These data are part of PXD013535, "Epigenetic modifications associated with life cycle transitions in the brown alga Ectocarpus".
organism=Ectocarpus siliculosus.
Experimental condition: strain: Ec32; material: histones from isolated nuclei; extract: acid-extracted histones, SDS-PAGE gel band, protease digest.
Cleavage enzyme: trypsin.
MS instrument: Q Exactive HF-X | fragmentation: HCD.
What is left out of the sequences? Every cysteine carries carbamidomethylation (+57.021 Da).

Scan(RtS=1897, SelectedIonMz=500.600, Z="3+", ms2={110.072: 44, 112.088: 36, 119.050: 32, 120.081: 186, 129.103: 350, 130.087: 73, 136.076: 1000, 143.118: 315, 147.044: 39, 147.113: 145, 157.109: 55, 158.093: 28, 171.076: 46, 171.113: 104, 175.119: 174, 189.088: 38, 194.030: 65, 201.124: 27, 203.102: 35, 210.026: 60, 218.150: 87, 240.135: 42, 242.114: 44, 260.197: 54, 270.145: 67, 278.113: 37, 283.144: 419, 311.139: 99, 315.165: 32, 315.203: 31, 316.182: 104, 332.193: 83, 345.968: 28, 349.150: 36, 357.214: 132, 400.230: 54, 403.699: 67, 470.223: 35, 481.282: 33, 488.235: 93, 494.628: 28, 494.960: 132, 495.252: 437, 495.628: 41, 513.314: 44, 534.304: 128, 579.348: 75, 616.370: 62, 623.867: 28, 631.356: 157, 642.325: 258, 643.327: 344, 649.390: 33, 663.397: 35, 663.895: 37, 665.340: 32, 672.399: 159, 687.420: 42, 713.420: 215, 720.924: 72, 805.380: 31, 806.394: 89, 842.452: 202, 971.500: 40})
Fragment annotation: 175.119: y1, 534.304: y4, 631.356: y5, 316.182: y5++, 842.452: y7, 971.500: y8, 665.340: y11++, 171.113: b2, 157.109: y1-H2O, 158.093: y1-NH3, 143.118: a2, 488.235: int(TEKE), 112.088: imm. R-NH3, 136.076: imm. Y
Leading candidate: AVTEKEPNPPVYR
How sure: high
Next best: none
Modifications: none
Chemical formula: C67H106N18O21
Calculated monoisotopic mass: 1498.7780 Da
Matched intensity: 35%
Bond coverage: 6 of 12
Species: Ectocarpus siliculosus